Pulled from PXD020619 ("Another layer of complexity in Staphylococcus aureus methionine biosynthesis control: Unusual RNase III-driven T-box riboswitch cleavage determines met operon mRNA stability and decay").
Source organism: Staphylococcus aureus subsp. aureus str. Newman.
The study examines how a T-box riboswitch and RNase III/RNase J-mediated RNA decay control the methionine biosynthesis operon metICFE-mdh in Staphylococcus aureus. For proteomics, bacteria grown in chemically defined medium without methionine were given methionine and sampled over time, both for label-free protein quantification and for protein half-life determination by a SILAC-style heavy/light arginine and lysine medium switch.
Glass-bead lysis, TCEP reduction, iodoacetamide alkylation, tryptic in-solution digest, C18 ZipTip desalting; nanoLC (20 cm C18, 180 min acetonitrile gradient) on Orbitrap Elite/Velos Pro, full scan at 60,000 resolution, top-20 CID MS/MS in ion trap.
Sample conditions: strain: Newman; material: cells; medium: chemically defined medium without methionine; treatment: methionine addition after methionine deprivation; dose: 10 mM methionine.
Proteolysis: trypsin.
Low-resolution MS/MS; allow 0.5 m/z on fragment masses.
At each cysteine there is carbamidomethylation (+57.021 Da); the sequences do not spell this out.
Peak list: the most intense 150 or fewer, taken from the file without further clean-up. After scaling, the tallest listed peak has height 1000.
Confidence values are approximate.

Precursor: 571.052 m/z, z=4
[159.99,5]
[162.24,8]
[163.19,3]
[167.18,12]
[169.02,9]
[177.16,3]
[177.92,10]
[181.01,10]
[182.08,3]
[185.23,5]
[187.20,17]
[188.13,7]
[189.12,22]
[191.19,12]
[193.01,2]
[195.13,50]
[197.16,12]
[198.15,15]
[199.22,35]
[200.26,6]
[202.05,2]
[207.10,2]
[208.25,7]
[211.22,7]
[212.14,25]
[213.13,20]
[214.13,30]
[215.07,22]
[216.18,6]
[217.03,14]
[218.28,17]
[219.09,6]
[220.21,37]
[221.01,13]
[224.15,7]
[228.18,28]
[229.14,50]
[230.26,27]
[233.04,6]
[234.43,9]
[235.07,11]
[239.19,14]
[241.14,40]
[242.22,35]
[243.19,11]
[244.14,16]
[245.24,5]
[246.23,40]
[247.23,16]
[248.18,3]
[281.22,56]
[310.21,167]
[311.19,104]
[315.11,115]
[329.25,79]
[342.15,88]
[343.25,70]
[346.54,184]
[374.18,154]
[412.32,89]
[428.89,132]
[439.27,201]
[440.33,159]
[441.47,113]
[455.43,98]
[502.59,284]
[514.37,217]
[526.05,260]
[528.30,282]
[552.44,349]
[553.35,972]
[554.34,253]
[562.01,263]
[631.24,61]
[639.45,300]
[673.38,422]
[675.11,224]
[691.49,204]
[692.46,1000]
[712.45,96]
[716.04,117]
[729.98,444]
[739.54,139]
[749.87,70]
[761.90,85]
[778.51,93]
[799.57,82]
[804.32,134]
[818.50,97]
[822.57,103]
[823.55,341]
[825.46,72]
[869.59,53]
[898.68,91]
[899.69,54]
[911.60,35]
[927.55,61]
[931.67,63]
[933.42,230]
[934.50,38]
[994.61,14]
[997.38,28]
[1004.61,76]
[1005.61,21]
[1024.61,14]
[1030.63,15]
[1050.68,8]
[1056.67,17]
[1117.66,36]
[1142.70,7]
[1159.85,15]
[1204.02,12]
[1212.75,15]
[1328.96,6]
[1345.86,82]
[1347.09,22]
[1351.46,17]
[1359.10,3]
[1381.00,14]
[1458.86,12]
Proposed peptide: DALEVFEEAINNIMPVLEVK[Label:13C(6)15N(2)]
Confidence: high, 99%
Alternative assignments: -
Modifications: a heavy SILAC label on K20
Elemental formula: C96[13C]6H165N21[15N]2O33S
Intensity explained: 39%
Cleavages seen: 9 of 19
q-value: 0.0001
Protein match: Small ribosomal subunit protein uS7 (rpsG, A6QEJ8)
Observed mass: 2280.179 Da
Order not fixed by the main ion series: D1-V5, F6-E7, P15-K20
Identified fragments:
412.32: y7(2+)
526.05: y9(2+)
528.30: b5
639.45: y11(2+)
673.38: b12(2+)
675.11: y12(2+)
692.46: y6
729.98: b13(2+)
739.54: y13(2+)
804.32: b7 or y14(2+)
823.55: y7
933.42: b8
934.50: b8+i
1004.61: b9
1117.66: b10
1345.86: b12